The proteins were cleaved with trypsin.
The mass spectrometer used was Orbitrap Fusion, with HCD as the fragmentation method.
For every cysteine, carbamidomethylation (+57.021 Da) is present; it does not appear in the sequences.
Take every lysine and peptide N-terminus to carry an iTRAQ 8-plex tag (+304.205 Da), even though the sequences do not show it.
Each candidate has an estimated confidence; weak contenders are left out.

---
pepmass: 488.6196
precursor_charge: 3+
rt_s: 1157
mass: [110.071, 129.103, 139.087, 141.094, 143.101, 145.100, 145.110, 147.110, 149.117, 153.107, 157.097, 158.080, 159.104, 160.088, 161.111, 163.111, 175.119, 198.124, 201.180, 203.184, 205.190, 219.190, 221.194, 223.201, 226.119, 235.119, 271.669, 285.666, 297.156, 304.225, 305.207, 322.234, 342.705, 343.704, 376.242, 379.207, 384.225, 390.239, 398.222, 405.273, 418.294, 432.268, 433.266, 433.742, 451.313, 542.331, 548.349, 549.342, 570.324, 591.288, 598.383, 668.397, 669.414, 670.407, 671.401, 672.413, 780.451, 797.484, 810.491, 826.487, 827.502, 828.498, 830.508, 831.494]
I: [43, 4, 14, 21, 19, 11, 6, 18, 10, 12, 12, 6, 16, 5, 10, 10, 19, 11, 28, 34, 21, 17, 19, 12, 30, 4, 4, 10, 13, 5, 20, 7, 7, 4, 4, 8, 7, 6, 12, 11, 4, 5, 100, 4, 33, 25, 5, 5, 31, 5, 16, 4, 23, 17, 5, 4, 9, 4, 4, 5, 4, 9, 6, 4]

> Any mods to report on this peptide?
No modifications to list.

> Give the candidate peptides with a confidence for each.
QHPQAFK
Confidence: 0.99
Competing matches: none found

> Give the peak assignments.
imm H (110.071), b2 2+ (285.666), whole tag (305.207), b4 2+ (398.222), a1 (405.273), b1 (433.266), b5 2+ (433.742), y1 (451.313), a2 (542.331), b2 (570.324), y2 (598.383), y3 (669.414), y4-NH3 (780.451), y4 (797.484)

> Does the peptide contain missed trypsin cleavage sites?
Missed cleavages: none.

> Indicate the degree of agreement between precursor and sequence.
From the calculated m/z, 488.6241, an error of -9.3 ppm follows.

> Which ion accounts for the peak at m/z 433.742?
mz=433.742; ion=b5 2+; description=the first 5 residues (QHPQA), charge 2+

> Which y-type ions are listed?
y1, y2, y3 and y4.